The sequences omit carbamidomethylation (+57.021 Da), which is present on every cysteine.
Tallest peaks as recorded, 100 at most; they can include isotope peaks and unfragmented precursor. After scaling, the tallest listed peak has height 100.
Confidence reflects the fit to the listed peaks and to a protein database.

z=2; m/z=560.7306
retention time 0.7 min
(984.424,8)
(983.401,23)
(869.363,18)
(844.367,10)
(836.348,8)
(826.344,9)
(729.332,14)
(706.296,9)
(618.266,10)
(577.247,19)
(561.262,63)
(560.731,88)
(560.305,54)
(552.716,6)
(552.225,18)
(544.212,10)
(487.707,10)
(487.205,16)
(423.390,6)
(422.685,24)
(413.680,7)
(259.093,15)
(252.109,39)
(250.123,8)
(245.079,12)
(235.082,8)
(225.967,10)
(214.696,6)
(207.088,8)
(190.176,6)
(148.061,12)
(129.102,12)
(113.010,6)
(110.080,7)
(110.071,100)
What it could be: {"HNYEGKDEE": 0.99}
Chemical formula: C46H65N13O20
Share of listed intensity explained: 68%
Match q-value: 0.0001
Protein match: Complex III subunit 9 (UQCR10, A0A2U9CF87)
Measured neutral mass: 1119.447 Da
Peak identities: 110.07 is imm H, 560.73 is prec^2, 252.11 is b2, 422.69 is b7^2, 983.40 is y8, 577.25 is y5, 869.36 is y7, 552.23 is prec-NH3^2, 487.21 is b8^2, 259.09 is y2-H2O, 729.33 is b6, 148.06 is y1, 245.08 is int DE, 544.21 is b4, 844.37 is b7, 487.71 is b8^2 13C, 826.34 is b7-H2O, 706.30 is y6, 235.08 is b2-NH3, 413.68 is b7-H2O^2

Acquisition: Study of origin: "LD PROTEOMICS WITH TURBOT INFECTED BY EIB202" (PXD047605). Species: Scophthalmus maximus. Sample conditions: material: liver lipid droplets; time: 48 hours post-injection; treatment: PBS injection (control). For digestion, trypsin was used. Precursors were fragmented using HCD; instrument: Q Exactive HF.